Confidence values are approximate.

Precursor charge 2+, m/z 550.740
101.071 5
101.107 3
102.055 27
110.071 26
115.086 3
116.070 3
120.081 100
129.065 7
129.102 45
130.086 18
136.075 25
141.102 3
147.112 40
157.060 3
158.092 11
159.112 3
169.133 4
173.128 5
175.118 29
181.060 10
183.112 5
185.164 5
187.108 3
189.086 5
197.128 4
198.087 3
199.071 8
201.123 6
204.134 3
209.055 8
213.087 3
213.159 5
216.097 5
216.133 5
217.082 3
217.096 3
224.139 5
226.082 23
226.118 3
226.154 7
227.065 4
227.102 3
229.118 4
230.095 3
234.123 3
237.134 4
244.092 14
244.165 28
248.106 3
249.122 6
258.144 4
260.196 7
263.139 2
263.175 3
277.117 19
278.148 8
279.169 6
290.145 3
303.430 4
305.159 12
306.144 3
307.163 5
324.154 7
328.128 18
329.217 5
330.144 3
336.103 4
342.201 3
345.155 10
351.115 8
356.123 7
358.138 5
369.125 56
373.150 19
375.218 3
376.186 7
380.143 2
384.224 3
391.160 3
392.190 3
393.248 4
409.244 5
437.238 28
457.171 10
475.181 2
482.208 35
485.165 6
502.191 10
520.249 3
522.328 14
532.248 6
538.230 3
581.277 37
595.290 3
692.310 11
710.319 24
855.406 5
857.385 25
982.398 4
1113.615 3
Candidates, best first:
* ENFEVLC[Cysteinyl]K: probable
Mods: cysteinylation on C7
Molecular formula: C46H73N11O16S2
Theoretical neutral mass: 1099.4678 Da
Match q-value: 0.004
Organism: Bos taurus
Neutral mass: 1099.465 Da
Annotation: 147.112 is y1; 369.125 is y2; 482.208 is y3; 581.277 is y4; 710.319 is y5; 857.385 is y6; 244.092 is b2; 391.160 is b3; 129.102 is y1-H2O; 130.086 is y1-NH3; 351.115 is y2-H2O; 692.310 is y5-H2O; 226.082 is b2-H2O; 227.065 is b2-NH3; 373.150 is b3-H2O; 502.191 is b4-H2O; 102.055 is a1; 216.097 is a2; 185.164 is int VL-CO; 201.123 is int EV-CO; 213.159 is int VL; 229.118 is int EV; 249.122 is int FE-CO; 277.117 is int FE; 336.103 is int LC[Cysteinyl]; 342.201 is int EVL; 376.186 is int FEV; 101.107 is imm K; 120.081 is imm F

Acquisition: Species in the dataset: Homo sapiens and Mycobacterium tuberculosis H37Rv. Conditions of this sample: material: exhaled breath condensate; extract: total protein, trypsin digest. The proteins were cleaved with trypsin. Instrument = Q Exactive HF-X.